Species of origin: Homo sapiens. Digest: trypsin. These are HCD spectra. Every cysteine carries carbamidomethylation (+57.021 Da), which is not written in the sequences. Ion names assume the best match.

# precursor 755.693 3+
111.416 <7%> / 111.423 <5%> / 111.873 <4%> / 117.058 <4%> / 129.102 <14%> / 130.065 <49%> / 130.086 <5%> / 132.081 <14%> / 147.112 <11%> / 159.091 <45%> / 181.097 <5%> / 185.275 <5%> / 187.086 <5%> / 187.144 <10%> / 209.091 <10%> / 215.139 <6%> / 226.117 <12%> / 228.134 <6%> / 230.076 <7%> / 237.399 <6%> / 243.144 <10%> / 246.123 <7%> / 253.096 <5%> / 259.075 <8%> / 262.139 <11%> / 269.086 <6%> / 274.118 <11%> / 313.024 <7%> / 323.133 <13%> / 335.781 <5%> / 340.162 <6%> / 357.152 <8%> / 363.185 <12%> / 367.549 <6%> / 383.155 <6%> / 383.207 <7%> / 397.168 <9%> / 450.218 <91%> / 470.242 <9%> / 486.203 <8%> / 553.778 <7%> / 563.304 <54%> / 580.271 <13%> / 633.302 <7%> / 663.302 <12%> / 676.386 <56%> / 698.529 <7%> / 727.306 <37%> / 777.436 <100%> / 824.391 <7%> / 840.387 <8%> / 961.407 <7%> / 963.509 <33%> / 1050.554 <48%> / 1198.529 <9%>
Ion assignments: 147.112: y1 +K, 262.139: y2 +D, 363.185: y3 +T, 450.218: y4 +S, 563.304: y5 +I, 676.386: y6 +I, 777.436: y7 +T, 963.509: y8 +W, 1050.554: y9 +S, 129.102: y1-H2O, 130.086: y1-NH3, 209.091: b2-H2O, 323.133: b3-H2O, 226.117: b4-H2O++, 580.271: b5-H2O, 727.306: b6-H2O, 840.387: b7-H2O, 187.144: internal TI-CO, 215.139: internal TI, 228.134: internal IN, 230.076: internal ND, 243.144: internal NK, 246.123: internal SW-CO, 274.118: internal SW, 159.091: immonium W
Peptide candidates:
1. EPNKEM[+15.9949]INDGASWTIISTDK [90%]
Modified residues: oxidation on M6
Elemental formula: C96H153N25O36S
Monoisotopic mass: 2264.0631 Da
Explained intensity: 72%
Backbone bonds with an ion: 9 of 19
From protein: Recombining binding protein suppressor of hairless (RBPJ, Q06330)
Protein positions: 316-335
Taxon: Homo sapiens
Observed mass: 2264.057 Da
Order taken from the database: E1-A11